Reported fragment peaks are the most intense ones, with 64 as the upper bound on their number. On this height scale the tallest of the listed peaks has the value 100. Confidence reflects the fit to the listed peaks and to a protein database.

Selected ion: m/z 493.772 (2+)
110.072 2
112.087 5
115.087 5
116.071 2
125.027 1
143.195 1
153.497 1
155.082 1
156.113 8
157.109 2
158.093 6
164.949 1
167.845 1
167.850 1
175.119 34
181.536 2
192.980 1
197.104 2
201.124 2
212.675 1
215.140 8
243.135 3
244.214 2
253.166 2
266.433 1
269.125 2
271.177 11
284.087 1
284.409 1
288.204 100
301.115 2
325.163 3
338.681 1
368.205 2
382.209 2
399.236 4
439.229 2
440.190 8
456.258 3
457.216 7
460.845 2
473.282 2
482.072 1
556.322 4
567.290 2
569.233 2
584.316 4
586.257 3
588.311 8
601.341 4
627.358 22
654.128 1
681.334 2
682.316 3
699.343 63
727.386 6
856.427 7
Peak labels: 112.087 = imm. R-NH3, 157.109 = y1-H2O+, 158.093 = y1-NH3+, 175.119 = y1+, 215.140 = a2+, 243.135 = b2+, 271.177 = y2-NH3+, 288.204 = y2+, 301.115 = internal GQD, 382.209 = b3-NH3+, 399.236 = b3+, 439.229 = b4-NH3+, 456.258 = b4+, 457.216 = internal RGQD, 556.322 = a5+, 567.290 = b5-NH3+, 584.316 = b5+, 588.311 = y5+, 681.334 = b6-H2O+, 682.316 = b6-NH3+, 699.343 = b6+, 727.386 = y6-NH3+, 856.427 = y7-NH3+
Top candidate: LERGQDIR
Chance of being right: 99%
Elemental formula: C40H71N15O14
Calculated mass: 985.5305 Da
Explained intensity: 75%
Bonds covered: 6 of 7

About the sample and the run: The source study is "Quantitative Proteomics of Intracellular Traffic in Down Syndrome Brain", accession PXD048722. The sample was sourced from Mus musculus. Proteins were digested with trypsin. Note that the instrument was Orbitrap Fusion.